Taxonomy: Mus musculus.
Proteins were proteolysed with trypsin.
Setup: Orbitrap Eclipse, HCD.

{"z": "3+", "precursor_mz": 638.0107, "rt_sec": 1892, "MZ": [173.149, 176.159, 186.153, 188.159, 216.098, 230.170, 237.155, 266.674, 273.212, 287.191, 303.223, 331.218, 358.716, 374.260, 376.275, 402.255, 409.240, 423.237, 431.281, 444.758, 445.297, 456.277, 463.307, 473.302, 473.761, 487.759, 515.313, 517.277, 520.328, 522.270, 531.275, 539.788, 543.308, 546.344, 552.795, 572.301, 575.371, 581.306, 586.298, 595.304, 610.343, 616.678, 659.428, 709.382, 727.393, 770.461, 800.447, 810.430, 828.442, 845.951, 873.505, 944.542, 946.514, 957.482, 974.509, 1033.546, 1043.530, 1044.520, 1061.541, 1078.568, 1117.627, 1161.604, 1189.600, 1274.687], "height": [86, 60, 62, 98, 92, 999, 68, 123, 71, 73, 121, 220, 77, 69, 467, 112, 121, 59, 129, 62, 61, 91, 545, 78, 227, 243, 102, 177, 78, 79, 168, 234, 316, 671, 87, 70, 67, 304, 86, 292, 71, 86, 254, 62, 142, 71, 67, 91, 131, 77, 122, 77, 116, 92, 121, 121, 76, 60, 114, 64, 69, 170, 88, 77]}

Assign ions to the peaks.
y1 at 376.28, y2 at 463.31, y3 at 610.34, b2 at 473.30, b2^2 at 237.16, b6^2 at 423.24, b7 at 974.51, b7^2 at 487.76, b8 at 1061.54, b8^2 at 531.28, b9 at 1189.60, b9^2 at 595.30, y2-H2O at 445.30, y3-CH4SO at 546.34, y4-CH4SO at 659.43, b2-NH3 at 456.28, b3-NH3 at 543.31, b5-NH3 at 727.39, b6-NH3 at 828.44, b7-NH3 at 957.48, b8-H2O at 1043.53, b8-NH3 at 1044.52, b8-H2O^2 at 522.27, b9-H2O^2 at 586.30, a7 at 946.51, a8 at 1033.55, a9 at 1161.60, p-CH4SO^3 at 616.68, cleaved tag at 230.17

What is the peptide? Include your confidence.
[TMT6plex]-SRSPSTESQLM[Oxidation]SK[TMT6plex]
How sure: 0.99

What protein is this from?
Beta-adducin (Add2, Q9QYB8), residues 528 to 540.